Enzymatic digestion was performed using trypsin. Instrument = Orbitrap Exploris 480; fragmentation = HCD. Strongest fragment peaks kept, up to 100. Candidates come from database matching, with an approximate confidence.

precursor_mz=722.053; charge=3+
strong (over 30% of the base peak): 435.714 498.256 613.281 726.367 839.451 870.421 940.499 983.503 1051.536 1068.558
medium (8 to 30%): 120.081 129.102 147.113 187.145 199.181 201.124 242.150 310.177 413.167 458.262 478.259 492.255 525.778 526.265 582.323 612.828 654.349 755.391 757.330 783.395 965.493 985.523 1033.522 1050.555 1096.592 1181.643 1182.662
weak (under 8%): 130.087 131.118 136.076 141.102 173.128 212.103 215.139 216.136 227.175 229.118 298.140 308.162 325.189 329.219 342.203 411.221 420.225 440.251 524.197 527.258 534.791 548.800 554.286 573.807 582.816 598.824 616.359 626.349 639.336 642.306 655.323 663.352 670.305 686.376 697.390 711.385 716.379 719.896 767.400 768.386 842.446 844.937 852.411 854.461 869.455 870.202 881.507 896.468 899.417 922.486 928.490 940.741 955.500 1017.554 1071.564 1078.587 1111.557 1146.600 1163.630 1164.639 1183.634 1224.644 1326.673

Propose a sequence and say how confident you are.
LSKEPAEDILQTLLDSTYK
Match probability: 0.99

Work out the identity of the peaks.
940.499 y8
870.421 b8
726.367 y6
983.503 b9
1068.558 y9
839.451 y7
613.281 y5
1051.536 y9-NH3
435.714 b8++
498.256 y4
129.102 y1-H2O
1096.592 b10
1181.643 y10
458.262 b4
492.255 b9++
1050.555 y9-H2O
525.778 y9-H2O++
526.265 y9-NH3++
755.391 b7
413.167 PAED internal
242.150 LQ internal
201.124 b2
654.349 b12-H2O++
310.177 y2
147.113 y1
187.145 TL-CO internal
612.828 b11++
582.323 y10-H2O++
965.493 b9-H2O
199.181 IL-CO internal
852.411 b8-H2O
663.352 b12++
548.800 b10++
922.486 y8-H2O
215.139 TL internal
1164.639 y10-H2O isotope
582.816 y10-NH3++
216.136 SK internal
440.251 b4-H2O
1224.644 b11
229.118 DI internal
298.140 y5-H2O++
1163.630 y10-H2O
844.937 y15-H2O++
136.076 immonium Y
639.336 PAEDIL internal
329.219 b3
173.128 a2
411.221 y3
1078.587 b10-H2O
342.203 DIL internal
711.385 b13-NH3++
716.379 parent-NH3+++
626.349 b6
227.175 IL internal
130.087 y1-NH3
420.225 y7++
719.896 b13++

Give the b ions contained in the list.
b2, b3, b4, b6, b7, b8, b9, b10, b11, b12 and b13.

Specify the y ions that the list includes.
y1, y2, y3, y4, y5, y6, y7, y8, y9 and y10.

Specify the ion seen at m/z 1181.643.
The peak at m/z 1181.643 is y10: the last 10 residues (LQTLLDSTYK), charge 1+.

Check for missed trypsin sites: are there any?
1 skipped, after K3.